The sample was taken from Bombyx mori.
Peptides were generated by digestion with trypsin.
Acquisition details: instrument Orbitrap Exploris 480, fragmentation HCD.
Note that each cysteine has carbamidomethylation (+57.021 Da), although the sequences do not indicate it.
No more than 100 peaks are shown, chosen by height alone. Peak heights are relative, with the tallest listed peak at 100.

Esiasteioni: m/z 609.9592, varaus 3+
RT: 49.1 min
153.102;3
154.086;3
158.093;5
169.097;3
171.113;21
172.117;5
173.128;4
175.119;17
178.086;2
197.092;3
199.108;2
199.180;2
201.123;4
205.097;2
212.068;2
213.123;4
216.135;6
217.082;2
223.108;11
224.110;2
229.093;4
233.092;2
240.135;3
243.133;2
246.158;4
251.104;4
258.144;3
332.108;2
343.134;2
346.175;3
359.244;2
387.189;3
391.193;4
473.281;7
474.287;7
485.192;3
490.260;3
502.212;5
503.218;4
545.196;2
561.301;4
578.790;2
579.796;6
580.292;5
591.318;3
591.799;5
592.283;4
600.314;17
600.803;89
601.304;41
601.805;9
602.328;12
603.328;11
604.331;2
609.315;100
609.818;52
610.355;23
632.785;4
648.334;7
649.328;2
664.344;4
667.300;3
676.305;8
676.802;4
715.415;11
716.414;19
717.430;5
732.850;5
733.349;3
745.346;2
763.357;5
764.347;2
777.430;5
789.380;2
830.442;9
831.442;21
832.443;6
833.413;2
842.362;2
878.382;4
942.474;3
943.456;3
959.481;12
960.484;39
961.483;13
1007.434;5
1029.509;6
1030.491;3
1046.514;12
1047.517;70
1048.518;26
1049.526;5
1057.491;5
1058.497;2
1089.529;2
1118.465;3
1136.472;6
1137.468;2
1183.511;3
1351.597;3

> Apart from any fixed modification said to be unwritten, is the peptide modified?
Affirmative: deamidation on N10.

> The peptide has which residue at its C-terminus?
The residue is arginine (R).

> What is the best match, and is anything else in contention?
YSIISKEEDN[+0.9840]SAVSER (confidence 0.99)

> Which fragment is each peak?
158.093 -> y1-NH3, 175.119 -> y1, 223.108 -> a2, 224.110 -> a2 13C, 233.092 -> b2-H2O, 240.135 -> internal SAV-H2O, 251.104 -> b2, 258.144 -> internal SAV, 346.175 -> b3-H2O, 387.189 -> internal KEE, 391.193 -> y3, 490.260 -> y4, 502.212 -> internal KEED, 561.301 -> y5, 632.785 -> y11++, 648.334 -> y6, 667.300 -> y12-H2O++, 676.305 -> y12++, 676.802 -> y12++ 13C, 732.850 -> y13++, 733.349 -> y13++ 13C, 745.346 -> y7-H2O, 763.357 -> y7, 789.380 -> y14++, 878.382 -> y8, 1007.434 -> y9, 1047.517 -> b9-H2O, 1048.518 -> b9-H2O 13C, 1049.526 -> b9-H2O 13C2, 1118.465 -> y10-H2O, 1136.472 -> y10, 1137.468 -> y10 13C, 1351.597 -> y12